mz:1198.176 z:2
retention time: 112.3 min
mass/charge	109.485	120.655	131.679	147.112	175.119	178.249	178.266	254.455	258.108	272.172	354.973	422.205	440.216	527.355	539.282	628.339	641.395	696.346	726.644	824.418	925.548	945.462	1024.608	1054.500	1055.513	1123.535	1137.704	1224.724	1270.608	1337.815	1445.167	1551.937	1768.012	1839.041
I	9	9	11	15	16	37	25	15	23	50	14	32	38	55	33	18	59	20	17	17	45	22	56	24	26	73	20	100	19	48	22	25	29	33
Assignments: 147.11 (y1+), 440.22 (b4-H2O+), 527.36 (y5+), 539.28 (b5-H2O+), 628.34 (b6+), 641.40 (y6+), 925.55 (y9+), 945.46 (b9+), 1024.61 (y10+), 1137.70 (y11+), 1224.72 (y12+), 1337.82 (y13+), 1551.94 (y15+), 1768.01 (y17+), 1839.04 (y18+)
Sequence: EIQSVASETLISIVNAVNPVAIK
Estimated confidence: 99%
Formula: C106H183N27O35
Explained intensity: 57%
Cleavages seen: 12 of 22
Neutral mass: 2394.337 Da
Order taken from the database: E1-V5, S7-E8, N15-V17, P19-I22

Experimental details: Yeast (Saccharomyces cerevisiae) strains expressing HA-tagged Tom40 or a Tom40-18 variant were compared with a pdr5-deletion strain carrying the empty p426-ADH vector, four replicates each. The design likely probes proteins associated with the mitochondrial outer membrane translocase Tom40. Sample conditions: organism: Saccharomyces cerevisiae. Proteolytic enzyme: trypsin. The technique used to fragment the peptides was HCD.